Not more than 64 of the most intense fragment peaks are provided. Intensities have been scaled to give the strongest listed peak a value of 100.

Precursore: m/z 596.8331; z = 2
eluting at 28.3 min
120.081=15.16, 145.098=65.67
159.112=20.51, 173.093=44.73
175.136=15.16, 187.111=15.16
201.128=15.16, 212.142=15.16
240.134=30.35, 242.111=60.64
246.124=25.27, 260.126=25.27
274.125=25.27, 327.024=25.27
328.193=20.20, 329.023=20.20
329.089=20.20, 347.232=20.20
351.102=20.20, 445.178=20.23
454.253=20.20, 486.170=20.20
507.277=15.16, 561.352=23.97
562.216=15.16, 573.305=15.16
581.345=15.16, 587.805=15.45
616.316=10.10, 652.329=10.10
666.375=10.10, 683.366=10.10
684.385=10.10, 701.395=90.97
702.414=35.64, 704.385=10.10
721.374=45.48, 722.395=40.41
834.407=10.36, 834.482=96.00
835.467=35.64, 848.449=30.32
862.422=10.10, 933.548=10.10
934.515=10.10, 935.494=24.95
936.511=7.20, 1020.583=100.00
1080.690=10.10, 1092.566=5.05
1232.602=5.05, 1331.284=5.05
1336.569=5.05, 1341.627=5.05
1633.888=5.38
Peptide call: TASVLC[+57.0215]LTTVK (confidence 99%)
Modified residues: carbamidomethylation on C6
Chemical formula: C51H93N13O17S
Error: -1.4 ppm
Bond coverage: 4 of 10
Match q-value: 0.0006
Observed mass: 1191.652 Da
Fragment ions:
a_2	145.10
b_2	173.09
b_3	260.13
y_3	347.23
y_7	834.48
y_8	933.55
y_9	1020.58

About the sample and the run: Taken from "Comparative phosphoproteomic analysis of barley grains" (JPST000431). Conditions of this sample: organism: Hordeum vulgare; material: seed embryo; extract: phosphopeptide enrichment (HAMMOC). Proteins were digested with trypsin. Data were collected on TripleTOF 5600.